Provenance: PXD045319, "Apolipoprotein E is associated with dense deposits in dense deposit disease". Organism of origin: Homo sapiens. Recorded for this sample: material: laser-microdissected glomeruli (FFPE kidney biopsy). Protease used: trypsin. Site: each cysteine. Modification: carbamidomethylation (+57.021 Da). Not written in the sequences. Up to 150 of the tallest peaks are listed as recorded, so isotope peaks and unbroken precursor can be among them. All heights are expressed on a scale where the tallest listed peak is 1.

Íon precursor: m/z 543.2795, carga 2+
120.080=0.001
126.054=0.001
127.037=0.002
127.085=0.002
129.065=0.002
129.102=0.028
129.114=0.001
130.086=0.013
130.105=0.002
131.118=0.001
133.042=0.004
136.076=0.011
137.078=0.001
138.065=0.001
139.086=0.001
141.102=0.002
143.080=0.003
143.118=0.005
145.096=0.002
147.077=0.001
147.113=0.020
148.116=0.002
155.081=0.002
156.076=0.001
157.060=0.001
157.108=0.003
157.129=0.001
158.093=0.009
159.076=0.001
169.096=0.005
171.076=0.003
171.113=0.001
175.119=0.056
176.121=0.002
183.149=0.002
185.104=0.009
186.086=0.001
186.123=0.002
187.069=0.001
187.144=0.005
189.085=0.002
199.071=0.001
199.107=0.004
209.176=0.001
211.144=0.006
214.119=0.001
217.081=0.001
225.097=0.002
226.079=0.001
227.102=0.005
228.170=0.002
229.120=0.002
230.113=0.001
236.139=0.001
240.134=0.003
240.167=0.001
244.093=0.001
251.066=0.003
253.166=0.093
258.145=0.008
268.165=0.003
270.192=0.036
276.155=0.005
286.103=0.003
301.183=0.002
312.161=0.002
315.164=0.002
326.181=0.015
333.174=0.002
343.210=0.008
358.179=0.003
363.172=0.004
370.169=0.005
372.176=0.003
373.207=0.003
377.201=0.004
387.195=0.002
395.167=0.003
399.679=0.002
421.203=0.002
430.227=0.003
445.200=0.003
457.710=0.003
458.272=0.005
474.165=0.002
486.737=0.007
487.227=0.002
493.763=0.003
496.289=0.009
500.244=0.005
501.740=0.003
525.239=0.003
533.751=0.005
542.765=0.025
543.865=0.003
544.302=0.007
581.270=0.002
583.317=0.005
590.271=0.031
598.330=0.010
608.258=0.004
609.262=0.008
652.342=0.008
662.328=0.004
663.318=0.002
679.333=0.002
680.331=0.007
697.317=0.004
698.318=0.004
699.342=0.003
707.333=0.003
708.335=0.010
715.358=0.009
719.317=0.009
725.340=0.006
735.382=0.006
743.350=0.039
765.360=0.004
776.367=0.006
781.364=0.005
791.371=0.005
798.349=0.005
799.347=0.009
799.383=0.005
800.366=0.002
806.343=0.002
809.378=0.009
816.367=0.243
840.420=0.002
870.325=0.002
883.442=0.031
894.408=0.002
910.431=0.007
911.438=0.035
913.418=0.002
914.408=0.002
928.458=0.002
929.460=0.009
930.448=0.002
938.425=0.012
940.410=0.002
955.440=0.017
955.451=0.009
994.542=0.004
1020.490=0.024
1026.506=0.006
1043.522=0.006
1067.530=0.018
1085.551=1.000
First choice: LRPESCPAR, almost certain, 99%
Modified residues: only the fixed ones | Molecular formula: C44H76N16O14S | Monoisotopic mass: 1084.5448 Da | Precursor mass error: -0.3 ppm | Intensity explained: 77% | Cleavages seen: 7 of 8 | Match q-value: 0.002 | Species: Homo sapiens | Precursor neutral mass: 1084.544 Da | Specificity: one end was not made by the enzyme | Order not shown by the fragments: P7-A8
Annotation:
1085.551	precursor
816.367	y7
253.166	b2-NH3
175.119	y1
743.350	b6
270.192	b2
911.438	b8
883.442	a8
590.271	y5
955.440	y8-NH3
326.181	y3-NH3
158.093	y1-NH3
496.289	b4
799.347	y7-NH3
715.358	a6
719.317	y6
343.210	y3
486.737	y8²⁺
725.340	b6-H2O
798.349	y7-H2O
583.317	b5
363.172	b6-H2O²⁺
133.042	immonium C(cam)
240.134	b4-NH3²⁺
157.108	y1-H2O
372.176	b6²⁺
474.165	internal PESC
176.121	y1+i
399.679	y7-H2O²⁺
894.408	b8-NH3
129.114	immonium R